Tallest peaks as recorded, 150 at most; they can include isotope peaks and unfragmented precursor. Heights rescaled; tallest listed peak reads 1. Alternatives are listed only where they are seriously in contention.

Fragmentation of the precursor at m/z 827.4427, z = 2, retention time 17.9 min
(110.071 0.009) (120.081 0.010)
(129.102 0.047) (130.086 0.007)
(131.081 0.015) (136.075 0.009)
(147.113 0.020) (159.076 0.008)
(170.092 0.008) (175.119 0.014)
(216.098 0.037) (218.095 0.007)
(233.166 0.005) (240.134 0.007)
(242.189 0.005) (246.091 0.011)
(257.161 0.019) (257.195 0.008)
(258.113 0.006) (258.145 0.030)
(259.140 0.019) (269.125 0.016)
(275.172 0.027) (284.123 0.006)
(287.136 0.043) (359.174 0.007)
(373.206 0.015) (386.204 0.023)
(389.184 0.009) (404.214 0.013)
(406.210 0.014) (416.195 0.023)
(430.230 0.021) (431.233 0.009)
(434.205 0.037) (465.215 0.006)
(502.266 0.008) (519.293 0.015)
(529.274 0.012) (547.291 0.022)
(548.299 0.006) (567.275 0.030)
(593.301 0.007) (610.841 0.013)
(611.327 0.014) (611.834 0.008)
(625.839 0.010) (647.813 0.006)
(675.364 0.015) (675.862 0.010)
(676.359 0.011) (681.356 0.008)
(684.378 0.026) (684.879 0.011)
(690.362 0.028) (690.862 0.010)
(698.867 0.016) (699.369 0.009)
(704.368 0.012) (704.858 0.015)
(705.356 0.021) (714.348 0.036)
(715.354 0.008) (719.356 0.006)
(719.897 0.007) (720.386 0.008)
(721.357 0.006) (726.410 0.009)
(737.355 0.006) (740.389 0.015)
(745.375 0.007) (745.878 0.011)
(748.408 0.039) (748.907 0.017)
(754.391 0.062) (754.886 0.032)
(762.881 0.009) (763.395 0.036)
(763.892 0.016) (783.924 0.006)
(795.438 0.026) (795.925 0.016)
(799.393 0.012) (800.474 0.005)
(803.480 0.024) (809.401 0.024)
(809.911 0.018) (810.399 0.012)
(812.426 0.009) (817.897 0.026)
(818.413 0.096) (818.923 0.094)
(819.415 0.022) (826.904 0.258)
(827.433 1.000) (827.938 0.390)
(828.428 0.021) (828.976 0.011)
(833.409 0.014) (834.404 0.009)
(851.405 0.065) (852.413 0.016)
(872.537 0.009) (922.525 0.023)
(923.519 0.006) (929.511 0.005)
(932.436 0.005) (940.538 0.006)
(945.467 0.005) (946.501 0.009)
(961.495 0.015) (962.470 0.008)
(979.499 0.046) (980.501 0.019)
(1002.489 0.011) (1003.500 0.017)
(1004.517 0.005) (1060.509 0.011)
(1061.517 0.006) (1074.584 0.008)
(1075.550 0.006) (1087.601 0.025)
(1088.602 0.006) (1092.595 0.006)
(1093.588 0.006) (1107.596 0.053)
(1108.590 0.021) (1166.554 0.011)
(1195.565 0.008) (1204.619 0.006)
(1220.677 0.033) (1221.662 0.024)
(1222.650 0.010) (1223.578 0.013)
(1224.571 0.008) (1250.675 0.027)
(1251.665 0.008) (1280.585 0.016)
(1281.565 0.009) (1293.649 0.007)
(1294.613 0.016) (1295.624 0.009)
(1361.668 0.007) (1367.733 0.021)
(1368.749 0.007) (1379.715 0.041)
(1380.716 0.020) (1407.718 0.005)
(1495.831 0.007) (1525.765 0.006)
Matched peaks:
ion	m/z
y6	851.41
b13²⁺	754.39
y8	1107.60
y1-H2O	129.10
y7	979.50
b4	287.14
b12	1379.72
y12²⁺	748.41
b3	216.10
b5	434.21
y5	714.35
y9	1220.68
b13²⁺ iso1	754.89
y2-NH3	258.15
y4	567.28
b12²⁺	690.36
b11	1250.68
y2	275.17
y10²⁺	684.38
b10	1087.60
b8	803.48
y3-H2O	386.20
b5-H2O	416.20
b9-H2O	922.53
b6	547.29
y8 iso1	1108.59
b12 iso1	1380.72
y1	147.11
y7 iso1	980.50
y2-H2O	257.16
a4	259.14
y12²⁺ iso1	748.91
b4-H2O	269.13
y6 iso1	852.41
a2	131.08
y7-H2O	961.50
a6	519.29
a5	406.21
y9²⁺	610.84
y3	404.21
b6-H2O	529.27
b13-NH3²⁺	745.88
y10²⁺ iso1	684.88
b12²⁺ iso1	690.86
imm. F	120.08
b11²⁺	625.84
imm. Y	136.08
imm. H	110.07
y7-NH3	962.47
y5 iso1	715.35
b12-H2O²⁺	681.36
b2	159.08
y1-NH3	130.09
y11²⁺	719.90
b13-H2O²⁺	745.38
y13²⁺	783.92
b6 iso1	548.30
b9	940.54
b10 iso1	1088.60
Assignment: SAGAFLKKHFYEQK
Probability correct: 99%
Mass error: +2.0 ppm; Matched intensity: 32%; Protein: Inositol-1-monophosphatase (Amuc_1242, B2URI2); Organism: Akkermansia muciniphila; Precursor neutral mass: 1652.871 Da; Residues whose order the peaks leave open: none

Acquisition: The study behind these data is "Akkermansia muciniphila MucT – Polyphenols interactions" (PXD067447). The sample was obtained from Akkermansia muciniphila ATCC BAA-835. Sample conditions: strain: MucT (ATCC BAA-835); material: cells; medium: basal medium; treatment: vehicle control; time: 12 h. Digestion of the proteins employed trypsin. Data were collected with HCD fragmentation on Orbitrap Exploris 480.